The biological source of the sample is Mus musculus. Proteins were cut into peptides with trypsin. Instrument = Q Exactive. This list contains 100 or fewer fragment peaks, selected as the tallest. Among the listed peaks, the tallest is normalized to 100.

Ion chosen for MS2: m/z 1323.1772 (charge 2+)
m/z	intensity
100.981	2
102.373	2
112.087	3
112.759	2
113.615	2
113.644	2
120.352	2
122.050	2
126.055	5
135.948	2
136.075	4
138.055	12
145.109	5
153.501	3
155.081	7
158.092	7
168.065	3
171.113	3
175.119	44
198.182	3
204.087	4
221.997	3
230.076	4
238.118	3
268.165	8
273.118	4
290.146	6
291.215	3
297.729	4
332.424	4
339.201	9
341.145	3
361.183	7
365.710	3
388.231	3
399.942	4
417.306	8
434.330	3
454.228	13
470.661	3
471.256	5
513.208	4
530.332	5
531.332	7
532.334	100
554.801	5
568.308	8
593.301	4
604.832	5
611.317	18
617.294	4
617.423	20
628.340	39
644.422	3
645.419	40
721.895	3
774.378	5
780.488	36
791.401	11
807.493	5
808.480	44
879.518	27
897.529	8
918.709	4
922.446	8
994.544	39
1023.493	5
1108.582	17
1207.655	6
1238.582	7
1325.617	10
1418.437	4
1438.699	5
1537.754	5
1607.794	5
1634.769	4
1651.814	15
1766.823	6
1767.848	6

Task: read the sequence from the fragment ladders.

The precursor at m/z 1323.1772 with charge 2+ has a neutral mass of 2644.340 Da.

Starting from water plus a proton (19.018), the y series reads from the C-terminus:
y1 175.119: +156.101 = R
y2 290.146: +115.027 = D
y3 361.183: +71.037 = A
y? 628.340: +267.157 = a gap, not read here
y? 791.401: +163.061 = Y
y? 922.446: +131.045 = M
y? 1023.493: +101.047 = T
y? 1238.582: +215.089 = maybe N + T, or Q + S; order not shown
y? 1325.617: +87.035 = S
y? 1438.699: +113.082 = L/I
y? 1537.754: +99.055 = V
y? 1651.814: +114.060 = N
y? 1766.823: +115.009 = a gap consistent with D
From: last y ion; to: whole peptide (MH+); difference: 878.52 = a gap, not read here

b series, N-terminal end first, starting from the mass of a proton (1.007):
b1 417.306: +416.299 = K(+144.10) with the terminal +144.10
b2 532.334: +115.028 = D
b3 645.419: +113.085 = L/I
b4 808.480: +163.061 = Y
b5 879.518: +71.038 = A
b6 994.544: +115.026 = a gap consistent with D
b7 1108.582: +114.038 = N
b8 1207.655: +99.073 = V

These steps get as far as (+144.10)-K(+144.10)DLYA<gap 115.026>NVLS<gap 215.089>TMY<gap 267.157>ADR, leaving the gaps open. L stands for leucine or isoleucine, which have the same mass.

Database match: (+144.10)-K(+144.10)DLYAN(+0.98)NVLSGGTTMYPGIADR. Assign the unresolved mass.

115.026: N(+0.98), 115.027 by calculation
215.089: GGT, 215.091 by calculation
267.157: PGI, 267.158 by calculation
Total: 2644.341 Da calculated, 2644.340 Da from the precursor.

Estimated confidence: 99%
Ions assigned: 532.334 = b2, 175.119 = y1, 808.480 = b4, 645.419 = b3, 994.544 = b6, 628.340 = y6, 780.488 = a4, 879.518 = b5, 617.423 = a3, 611.317 = y6-NH3, 1108.582 = b7, 1651.814 = y16, 454.228 = internal PGIAD, 791.401 = y7, 1325.617 = y13, 339.201 = internal PGIA, 417.306 = b1, 922.446 = y8, 268.165 = internal PGI, 155.081 = internal PG, 1238.582 = y12, 361.183 = y3, 158.092 = y1-NH3, 1207.655 = b8, 290.146 = y2, 1766.823 = y17, 145.109 = cleaved tag, 1023.493 = y9, 1537.754 = y15, 774.378 = y7-NH3, 1438.699 = y14, 230.076 = internal N(+0.98)N, 273.118 = y2-NH3, 136.075 = immonium Y, 112.087 = immonium R-NH3, 171.113 = internal GI